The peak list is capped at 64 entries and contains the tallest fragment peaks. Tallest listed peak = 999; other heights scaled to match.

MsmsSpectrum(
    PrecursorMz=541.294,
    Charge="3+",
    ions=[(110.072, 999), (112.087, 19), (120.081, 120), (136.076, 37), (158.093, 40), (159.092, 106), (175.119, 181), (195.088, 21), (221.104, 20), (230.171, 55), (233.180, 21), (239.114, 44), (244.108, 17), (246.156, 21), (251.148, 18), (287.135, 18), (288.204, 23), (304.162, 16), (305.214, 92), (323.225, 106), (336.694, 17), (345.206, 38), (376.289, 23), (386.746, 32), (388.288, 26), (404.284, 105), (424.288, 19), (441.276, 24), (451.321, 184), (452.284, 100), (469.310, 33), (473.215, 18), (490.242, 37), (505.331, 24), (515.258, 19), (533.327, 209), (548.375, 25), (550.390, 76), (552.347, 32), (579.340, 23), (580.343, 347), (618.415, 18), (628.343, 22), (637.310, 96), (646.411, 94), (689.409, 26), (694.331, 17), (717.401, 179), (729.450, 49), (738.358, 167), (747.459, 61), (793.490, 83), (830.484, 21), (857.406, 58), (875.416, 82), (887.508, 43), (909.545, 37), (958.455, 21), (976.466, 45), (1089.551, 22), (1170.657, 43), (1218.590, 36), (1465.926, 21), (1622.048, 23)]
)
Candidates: {"[+304.2071]-VEITHTFWER": "99%"}
Modified residues: a TMTpro tag on the N-terminus; Formula: C69[13C]7H113N17[15N]2O20; Monoisotopic mass: 1620.8585 Da; Share of listed intensity explained: 61%; Cleavages seen: 9 of 9; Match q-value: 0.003; Protein match: Amine oxidase [flavin-containing] A (MAOA, P21397); Residues: 484-493; Order not shown by the fragments: none
Assignments: immonium H 110.072 | immonium R-NH3 112.087 | immonium F 120.081 | y1-NH3 158.093 | immonium W 159.092 | y1 175.119 | int TH-H2O 221.104 | int TH 239.114 | y2-NH3 287.135 | y2 304.162 | whole tag 305.214 | a1 376.289 | b1 404.284 | y3-NH3 473.215 | y3 490.242 | a2 505.331 | b2 533.327 | a3 618.415 | y4 637.310 | b3 646.411 | b4-H2O 729.450 | y5 738.358 | b4 747.459 | y6-H2O 857.406 | y6 875.416 | y7-H2O 958.455 | y7 976.466 | y8 1089.551 | y9 1218.590

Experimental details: The material is from Homo sapiens. Protease: trypsin. The mass spectrometer used for acquisition was Q Exactive HF-X. Fragments with a clear isotope pattern were recalculated as singly charged ions.